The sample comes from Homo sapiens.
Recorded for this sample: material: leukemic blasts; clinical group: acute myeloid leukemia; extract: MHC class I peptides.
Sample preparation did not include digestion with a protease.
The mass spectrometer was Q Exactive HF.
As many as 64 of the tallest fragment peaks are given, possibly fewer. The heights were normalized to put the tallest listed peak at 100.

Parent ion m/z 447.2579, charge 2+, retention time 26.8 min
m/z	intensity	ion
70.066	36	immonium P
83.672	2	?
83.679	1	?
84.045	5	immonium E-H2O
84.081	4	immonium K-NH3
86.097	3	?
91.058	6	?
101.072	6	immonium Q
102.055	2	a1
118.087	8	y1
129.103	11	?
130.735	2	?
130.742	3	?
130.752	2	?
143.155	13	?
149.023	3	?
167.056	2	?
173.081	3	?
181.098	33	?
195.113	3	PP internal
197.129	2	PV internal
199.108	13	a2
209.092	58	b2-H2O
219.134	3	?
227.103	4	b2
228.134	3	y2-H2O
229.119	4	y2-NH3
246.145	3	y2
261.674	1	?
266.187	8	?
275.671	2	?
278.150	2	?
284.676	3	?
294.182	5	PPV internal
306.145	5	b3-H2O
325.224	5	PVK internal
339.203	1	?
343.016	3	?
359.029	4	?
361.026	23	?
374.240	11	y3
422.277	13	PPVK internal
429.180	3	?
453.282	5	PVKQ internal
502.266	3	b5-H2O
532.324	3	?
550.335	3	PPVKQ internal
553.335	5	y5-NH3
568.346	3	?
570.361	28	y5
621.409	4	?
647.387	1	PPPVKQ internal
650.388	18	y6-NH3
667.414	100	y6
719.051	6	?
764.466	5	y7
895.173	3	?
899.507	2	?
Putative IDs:
  EPPPVKQV | firm, 99%
Mods: none
Calculated monoisotopic mass: 892.5018 Da
Explained intensity: 70%
Bond coverage: 6 of 7
Residues whose order the peaks leave open: P4-V5